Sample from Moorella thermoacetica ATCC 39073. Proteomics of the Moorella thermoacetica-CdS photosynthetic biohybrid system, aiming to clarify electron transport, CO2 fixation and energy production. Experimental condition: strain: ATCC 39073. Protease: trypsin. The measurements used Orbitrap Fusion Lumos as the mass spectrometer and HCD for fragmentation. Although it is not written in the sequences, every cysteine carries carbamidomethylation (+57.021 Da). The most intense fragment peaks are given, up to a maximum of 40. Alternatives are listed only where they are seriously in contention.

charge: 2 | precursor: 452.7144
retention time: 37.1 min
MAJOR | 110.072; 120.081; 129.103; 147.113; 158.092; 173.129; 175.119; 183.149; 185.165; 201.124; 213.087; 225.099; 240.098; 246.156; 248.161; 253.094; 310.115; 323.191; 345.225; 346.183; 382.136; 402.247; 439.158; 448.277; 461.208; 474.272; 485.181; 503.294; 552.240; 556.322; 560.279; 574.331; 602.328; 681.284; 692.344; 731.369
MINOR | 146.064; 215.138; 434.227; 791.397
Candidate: (ac)-MEQEVAR
Reliability: 99%
PTMs: acetylation on the N-terminus | Elemental formula: C36H61N11O14S | Monoisotopic mass: 903.4120 Da | Mass error: +2.5 ppm | Cleavages seen: 6 of 6 | Source protein: Tyrosine--tRNA ligase (tyrS, A0A5D3I4C2) | Protein's organism: Neomoorella thermoacetica | Precursor neutral mass: 903.414 Da
What each peak is: {"175.119": "y1", "731.369": "y6", "474.272": "y4", "602.328": "y5", "246.156": "y2", "345.225": "y3", "158.092": "y1-NH3", "146.064": "a1"}
Looks chimeric with: DGHEIEVATNLR, 3+, precursor 451.90. Ions: b3 310.115, y3 402.247, b4 439.158, y4 503.294, b5 552.240, y5 574.331, b6 681.284